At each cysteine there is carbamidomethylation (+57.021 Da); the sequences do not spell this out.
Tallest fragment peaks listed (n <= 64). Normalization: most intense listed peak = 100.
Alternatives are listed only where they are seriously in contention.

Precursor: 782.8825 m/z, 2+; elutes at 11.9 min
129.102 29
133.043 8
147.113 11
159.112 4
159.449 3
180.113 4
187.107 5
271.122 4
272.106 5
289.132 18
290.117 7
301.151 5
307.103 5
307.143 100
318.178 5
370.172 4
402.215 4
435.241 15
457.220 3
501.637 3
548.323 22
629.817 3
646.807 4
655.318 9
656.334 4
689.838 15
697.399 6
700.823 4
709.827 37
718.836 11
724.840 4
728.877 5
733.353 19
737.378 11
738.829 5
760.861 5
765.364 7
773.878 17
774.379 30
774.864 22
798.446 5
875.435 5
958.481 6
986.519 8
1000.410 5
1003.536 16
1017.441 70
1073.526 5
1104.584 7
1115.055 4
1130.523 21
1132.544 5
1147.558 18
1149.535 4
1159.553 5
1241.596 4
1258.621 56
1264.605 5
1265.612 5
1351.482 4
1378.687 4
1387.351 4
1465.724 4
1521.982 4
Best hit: VSNCTPRSDIKCK
Probability: 0.99
Competing matches: none close
Modified residues: only the fixed ones
Elemental formula: C62H109N21O22S2
Monoisotopic mass: 1563.7497 Da
Share of listed intensity explained: 74%
Measured neutral mass: 1563.750 Da
Order not fixed by the main ion series: P6-D9
Marked peaks: 129.102 [y1-H2O]; 133.043 [imm. C(cam)]; 147.113 [y1]; 159.112 [a2]; 187.107 [b2]; 289.132 [y2-H2O]; 290.117 [y2-NH3]; 301.151 [b3]; 307.143 [y2]; 402.215 [internal-IKC]; 435.241 [y3]; 548.323 [y4]; 629.817 [b11^2+]; 689.838 [y11^2+]; 697.399 [internal-PRSDIK]; 700.823 [b12-H2O^2+]; 709.827 [b12^2+]; 724.840 [y12-NH3^2+]; 733.353 [y12^2+]; 773.878 [parent-H2O^2+]; 774.379 [parent-NH3^2+]; 986.519 [y8-NH3]; 1000.410 [b9-NH3]; 1003.536 [y8]; 1017.441 [b9]; 1104.584 [y9]; 1130.523 [b10]; 1241.596 [b11-NH3]; 1258.621 [b11]; 1264.605 [y10]; 1265.612 [y10 isotope]

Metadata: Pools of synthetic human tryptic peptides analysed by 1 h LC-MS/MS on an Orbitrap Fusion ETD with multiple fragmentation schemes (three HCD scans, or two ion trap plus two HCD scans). Experimental condition: run type: standard. How were the ions fragmented? By HCD. No biological sample was used; the peptides were synthesised.